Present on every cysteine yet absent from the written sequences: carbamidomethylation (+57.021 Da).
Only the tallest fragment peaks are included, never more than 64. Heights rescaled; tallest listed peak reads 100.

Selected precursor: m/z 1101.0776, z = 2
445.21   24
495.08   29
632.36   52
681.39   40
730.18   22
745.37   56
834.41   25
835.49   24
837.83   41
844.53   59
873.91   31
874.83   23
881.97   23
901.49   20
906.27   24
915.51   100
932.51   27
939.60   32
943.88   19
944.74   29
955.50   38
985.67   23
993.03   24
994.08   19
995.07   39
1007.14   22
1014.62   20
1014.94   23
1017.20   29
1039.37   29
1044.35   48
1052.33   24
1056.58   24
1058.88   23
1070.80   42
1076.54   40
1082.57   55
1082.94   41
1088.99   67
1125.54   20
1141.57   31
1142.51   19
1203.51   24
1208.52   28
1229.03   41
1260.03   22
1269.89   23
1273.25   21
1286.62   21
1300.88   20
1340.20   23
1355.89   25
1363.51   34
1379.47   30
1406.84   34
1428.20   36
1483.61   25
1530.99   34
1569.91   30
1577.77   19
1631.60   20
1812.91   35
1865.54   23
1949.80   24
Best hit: FLQGPQTEAQSVAVIQDTLR
P(correct): 90%
Modifications: none
Formula: C96H157N27O32
Precursor mass error: -3.7 ppm
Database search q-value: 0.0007
Species: Prymnesium parvum
Observed mass: 2200.141 Da
Annotation: 632.36 (y5), 745.37 (y6), 844.53 (y7), 901.49 (b8), 915.51 (y8), 955.50 (b9-17), 1014.62 (y9), 1082.57 (b10-18), 1286.62 (b12), 1300.88 (y12), 1530.99 (y14), 1569.91 (b15), 1812.91 (y17)

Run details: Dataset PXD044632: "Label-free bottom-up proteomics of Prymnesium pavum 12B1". organism=Prymnesium parvum. Conditions of this sample: strain: 12B1; material: lyophilized cell pellet; extract: tryptic peptides (urea/SDS lysate). Proteins were subjected to digestion with trypsin. Peptides were fragmented with CID and the spectra were recorded on Orbitrap Fusion. MS2 resolution: low (0.5 m/z tolerance).